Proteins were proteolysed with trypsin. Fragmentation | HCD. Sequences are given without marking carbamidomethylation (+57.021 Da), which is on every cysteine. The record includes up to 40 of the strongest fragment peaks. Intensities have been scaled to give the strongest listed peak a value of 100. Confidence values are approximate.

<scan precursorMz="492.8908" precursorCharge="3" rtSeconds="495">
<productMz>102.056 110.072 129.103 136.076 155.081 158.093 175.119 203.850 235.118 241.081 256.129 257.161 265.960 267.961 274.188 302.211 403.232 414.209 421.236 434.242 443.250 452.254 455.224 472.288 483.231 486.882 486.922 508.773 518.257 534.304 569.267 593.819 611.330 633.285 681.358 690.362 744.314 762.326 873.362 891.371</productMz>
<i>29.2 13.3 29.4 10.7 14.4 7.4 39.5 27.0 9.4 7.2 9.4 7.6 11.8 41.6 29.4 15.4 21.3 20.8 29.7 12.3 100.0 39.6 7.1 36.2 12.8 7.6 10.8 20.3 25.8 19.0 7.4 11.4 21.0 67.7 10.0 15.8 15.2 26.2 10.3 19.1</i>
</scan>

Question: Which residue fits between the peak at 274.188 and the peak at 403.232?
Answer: Peak-to-peak difference 129.044; matches glutamate (E), residue mass 129.043.

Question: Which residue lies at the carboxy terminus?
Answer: That is arginine (R).

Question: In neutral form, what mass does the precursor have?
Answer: 1475.651 Da, i.e. (m/z − 1.00728) × 3.

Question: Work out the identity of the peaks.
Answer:
175.119,y1 +R
274.188,y2 +V
403.232,y3 +E
518.257,y4 +D
633.285,y5 +D
762.326,y6 +E
891.371,y7 +E
257.161,b2 +QK
158.093,y1-NH3
744.314,y6-H2O
873.362,y7-H2O
455.224,b4-NH3
569.267,b5-NH3
486.882,p-H2O^3
102.056,immonium E

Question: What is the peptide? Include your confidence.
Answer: QKNTNEEDDEVR (confidence 99%)

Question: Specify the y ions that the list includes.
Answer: y1, y2, y3, y4, y5, y6 and y7.

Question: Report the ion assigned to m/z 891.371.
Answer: Ion y7 is the peak at m/z 891.371: the last 7 residues (EEDDEVR), charge 1+.

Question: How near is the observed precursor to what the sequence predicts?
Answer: The deviation from the calculated m/z of 492.8902 is +1.2 ppm.

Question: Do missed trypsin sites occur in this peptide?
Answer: 1, on the C-terminal side of K2.